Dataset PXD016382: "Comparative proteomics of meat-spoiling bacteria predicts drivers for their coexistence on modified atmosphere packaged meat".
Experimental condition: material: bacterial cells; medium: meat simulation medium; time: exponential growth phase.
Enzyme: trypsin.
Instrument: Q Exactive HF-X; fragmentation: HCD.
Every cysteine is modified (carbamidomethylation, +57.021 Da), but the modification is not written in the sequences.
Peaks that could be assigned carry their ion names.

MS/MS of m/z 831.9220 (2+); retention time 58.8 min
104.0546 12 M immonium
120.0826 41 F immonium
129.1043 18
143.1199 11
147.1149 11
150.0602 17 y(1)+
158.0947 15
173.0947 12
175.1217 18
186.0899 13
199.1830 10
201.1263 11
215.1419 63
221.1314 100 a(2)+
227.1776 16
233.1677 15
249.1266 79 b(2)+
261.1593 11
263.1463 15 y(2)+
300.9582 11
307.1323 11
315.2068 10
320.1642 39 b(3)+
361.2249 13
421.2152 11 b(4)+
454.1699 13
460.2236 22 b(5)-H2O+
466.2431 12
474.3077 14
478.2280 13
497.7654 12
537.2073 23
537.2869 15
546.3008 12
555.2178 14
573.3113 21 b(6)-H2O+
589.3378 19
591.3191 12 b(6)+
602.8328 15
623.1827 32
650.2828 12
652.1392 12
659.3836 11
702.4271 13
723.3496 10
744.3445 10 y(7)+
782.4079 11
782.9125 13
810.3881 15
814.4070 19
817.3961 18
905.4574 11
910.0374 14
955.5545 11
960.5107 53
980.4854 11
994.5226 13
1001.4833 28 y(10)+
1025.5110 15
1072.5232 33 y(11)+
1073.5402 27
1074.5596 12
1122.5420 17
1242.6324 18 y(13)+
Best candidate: TFATGIAGISHAADSLM
Probability correct: 99%
Calculated mass: 1661.8083 Da; Cleavages seen: 8 of 16; Observed mass: 1661.829 Da; Residues whose order the peaks leave open: T1-F2, G5-I6, G8-S10, H11-S15